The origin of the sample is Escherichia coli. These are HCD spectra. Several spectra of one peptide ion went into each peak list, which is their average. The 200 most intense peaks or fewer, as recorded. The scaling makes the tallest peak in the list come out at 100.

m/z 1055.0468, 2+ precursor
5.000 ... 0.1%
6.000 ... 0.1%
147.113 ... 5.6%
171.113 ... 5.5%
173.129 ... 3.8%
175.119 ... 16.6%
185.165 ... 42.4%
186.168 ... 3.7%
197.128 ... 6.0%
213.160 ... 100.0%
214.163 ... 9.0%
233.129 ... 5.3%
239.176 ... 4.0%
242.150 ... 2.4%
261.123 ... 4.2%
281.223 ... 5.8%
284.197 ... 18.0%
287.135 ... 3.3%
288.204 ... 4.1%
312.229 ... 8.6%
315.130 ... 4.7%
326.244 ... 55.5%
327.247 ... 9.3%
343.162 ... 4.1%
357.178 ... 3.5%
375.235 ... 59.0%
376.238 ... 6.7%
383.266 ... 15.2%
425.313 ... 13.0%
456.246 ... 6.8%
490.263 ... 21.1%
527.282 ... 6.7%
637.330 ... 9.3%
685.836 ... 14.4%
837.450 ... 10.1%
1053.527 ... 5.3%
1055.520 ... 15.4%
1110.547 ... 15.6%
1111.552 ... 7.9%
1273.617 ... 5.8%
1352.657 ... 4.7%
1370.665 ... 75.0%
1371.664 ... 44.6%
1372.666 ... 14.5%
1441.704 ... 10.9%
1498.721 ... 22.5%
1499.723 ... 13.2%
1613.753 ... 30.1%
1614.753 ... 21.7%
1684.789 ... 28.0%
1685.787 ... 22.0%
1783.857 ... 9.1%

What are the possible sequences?
IVIVAN(deam)GAPYGSESLFN(deam)SLR
Match probability: 0.99
Competing matches: nothing close

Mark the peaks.
internal VA = 171.113; y1 = 175.119; a2 = 185.165; a2 isotope = 186.168; b2 = 213.160; b2 isotope = 214.163; internal PY-CO = 233.129; internal PY = 261.123; internal IVA = 284.197; y2 = 288.204; internal VIV = 312.229; internal AN(deam)GA = 315.130; b3 = 326.244; b3 isotope = 327.247; internal VAN(deam)G = 343.162; y3 = 375.235; y3 isotope = 376.238; internal VIVA = 383.266; b4 = 425.313; y4 = 490.263; y5 = 637.330; y12++ = 685.836; y7 = 837.450; y10 = 1110.547; y10 isotope = 1111.552; y11 = 1273.617; y12-H2O = 1352.657; y12 = 1370.665; y12 isotope = 1371.664; y12 2nd isotope = 1372.666; y13 = 1441.704; y14 = 1498.721; y14 isotope = 1499.723; y15 = 1613.753; y15 isotope = 1614.753; y16 = 1684.789; y16 isotope = 1685.787; y17 = 1783.857